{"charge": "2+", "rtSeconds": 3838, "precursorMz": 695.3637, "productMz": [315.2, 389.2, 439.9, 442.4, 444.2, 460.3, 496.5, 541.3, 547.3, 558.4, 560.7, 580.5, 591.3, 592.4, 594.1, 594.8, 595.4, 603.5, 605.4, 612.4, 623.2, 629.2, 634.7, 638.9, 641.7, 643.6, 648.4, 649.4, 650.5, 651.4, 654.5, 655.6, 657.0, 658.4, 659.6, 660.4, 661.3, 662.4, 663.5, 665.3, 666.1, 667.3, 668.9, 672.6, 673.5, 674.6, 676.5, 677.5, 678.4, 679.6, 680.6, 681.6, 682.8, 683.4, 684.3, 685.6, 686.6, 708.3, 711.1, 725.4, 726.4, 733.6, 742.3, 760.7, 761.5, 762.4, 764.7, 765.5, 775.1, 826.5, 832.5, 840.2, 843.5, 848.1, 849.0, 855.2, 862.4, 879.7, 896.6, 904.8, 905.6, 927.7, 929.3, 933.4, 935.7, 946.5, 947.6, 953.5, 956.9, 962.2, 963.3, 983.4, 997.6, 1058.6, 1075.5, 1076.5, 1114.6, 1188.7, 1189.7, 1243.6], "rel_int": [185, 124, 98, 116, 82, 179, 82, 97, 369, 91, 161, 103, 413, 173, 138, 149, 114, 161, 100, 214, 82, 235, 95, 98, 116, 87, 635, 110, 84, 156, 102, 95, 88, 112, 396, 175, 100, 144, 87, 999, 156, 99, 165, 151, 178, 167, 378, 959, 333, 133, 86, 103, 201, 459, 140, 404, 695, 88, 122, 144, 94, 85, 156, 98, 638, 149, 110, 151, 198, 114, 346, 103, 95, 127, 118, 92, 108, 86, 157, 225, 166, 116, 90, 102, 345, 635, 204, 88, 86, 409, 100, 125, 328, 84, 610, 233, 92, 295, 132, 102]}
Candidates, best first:
1. NSLENALTSALEK | confident
Modified residues: none
Theoretical neutral mass: 1388.7147 Da
Mass error: -1.3 ppm
Matched intensity: 32%
Bonds covered: 11 of 12
Neutral mass: 1388.713 Da
Order taken from the database: N1-S2
Interpreted peaks: 315.2 = b3+, 389.2 = y3+, 444.2 = b4+, 460.3 = y4+, 541.3 = b5-NH3+, 547.3 = y5+, 558.4 = b5+, 648.4 = y6+, 649.4 = y6+ isotope, 686.6 = precursor-H2O++, 725.4 = b7-NH3+, 761.5 = y7+, 762.4 = y7+ isotope, 832.5 = y8+, 843.5 = b8+, 946.5 = y9+, 947.6 = y9+ isotope, 1058.6 = y10-NH3+, 1075.5 = y10+, 1076.5 = y10+ isotope, 1114.6 = b11+, 1188.7 = y11+, 1189.7 = y11+ isotope, 1243.6 = b12+

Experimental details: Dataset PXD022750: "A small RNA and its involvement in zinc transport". The material is from Haloferax volcanii. Conditions of this sample: strain: H66; genotype: wild type; material: cells; extract: cytosolic fraction; medium: Hv-Ca medium with uracil; time: exponential phase (OD650 0.6-0.74). Proteolysis: trypsin. Instrument: LTQ Orbitrap Velos; fragmentation: CID. Fragment tolerance: 0.5 m/z.